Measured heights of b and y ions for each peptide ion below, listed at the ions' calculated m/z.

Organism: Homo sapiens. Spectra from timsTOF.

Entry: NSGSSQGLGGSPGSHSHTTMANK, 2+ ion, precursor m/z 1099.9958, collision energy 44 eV
564.281|100 y5
889.420|77 y8
932.407|47 b11
1173.513|75 b14
1267.585|63 y12

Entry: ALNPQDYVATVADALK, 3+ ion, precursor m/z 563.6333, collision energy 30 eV
260.197|66 y2
446.261|59 y4
517.298|68 y5
616.366|60 y6
639.310|56 b6
695.864|100 y13^2+
717.414|46 y7
788.451|64 y8
887.520|51 y9
901.441|76 b8
1073.526|32 b10
1293.668|73 y12

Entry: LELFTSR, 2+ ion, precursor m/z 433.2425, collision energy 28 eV
243.134|19 b2
262.151|18 y2
356.218|7 b3
363.199|22 y3
503.286|8 b4
510.267|55 y4
604.334|8 b5
623.351|100 y5
752.394|38 y6

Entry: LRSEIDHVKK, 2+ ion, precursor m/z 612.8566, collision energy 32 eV
275.208|15 y2
357.224|27 b3
374.276|39 y3
511.335|31 y4
599.351|29 b5
714.378|100 b6
739.446|20 y6
851.437|22 b7
950.505|20 b8
955.521|8 y8
1078.600|7 b9

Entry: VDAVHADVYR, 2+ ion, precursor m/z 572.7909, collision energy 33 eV
215.103|43 b2
286.140|38 b3
338.182|49 y2
437.251|100 y3
522.267|52 b5
552.278|26 y4
623.315|22 y5
708.331|31 b7
760.374|41 y6
807.400|21 b8
859.442|59 y7
930.479|42 y8
1045.506|29 y9

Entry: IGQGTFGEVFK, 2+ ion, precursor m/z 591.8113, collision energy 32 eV
294.181|29 y2
299.171|5 b3
356.193|14 b4
393.250|6 y3
457.241|11 b5
522.292|10 y4
579.314|29 y5
604.309|16 b6
661.330|14 b7
726.382|41 y6
790.373|7 b8
827.430|11 y7
884.451|100 y8
889.441|11 b9
1012.510|13 y9
1036.510|8 b10
1069.531|37 y10

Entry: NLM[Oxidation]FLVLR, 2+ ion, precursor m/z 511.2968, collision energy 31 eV
288.203|43 y2
375.170|42 b3
387.271|45 y3
500.355|33 y4
635.322|23 b5
647.424|100 y5
794.459|50 y6
907.543|23 y7

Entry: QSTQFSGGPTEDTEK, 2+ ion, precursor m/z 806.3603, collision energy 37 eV
216.098|73 b2
276.155|30 y2
317.146|47 b3
377.203|62 y3
445.204|58 b4
492.230|40 y4
592.273|42 b5
621.273|49 y5
679.305|34 b6
722.320|73 y6
793.348|33 b8
819.373|27 y7
876.395|41 y8
933.416|27 y9
1020.448|47 y10
1120.491|61 b11
1167.516|37 y11
1235.517|100 b12
1295.575|21 y12
1396.623|25 y13
1465.608|29 b14
1483.655|54 y14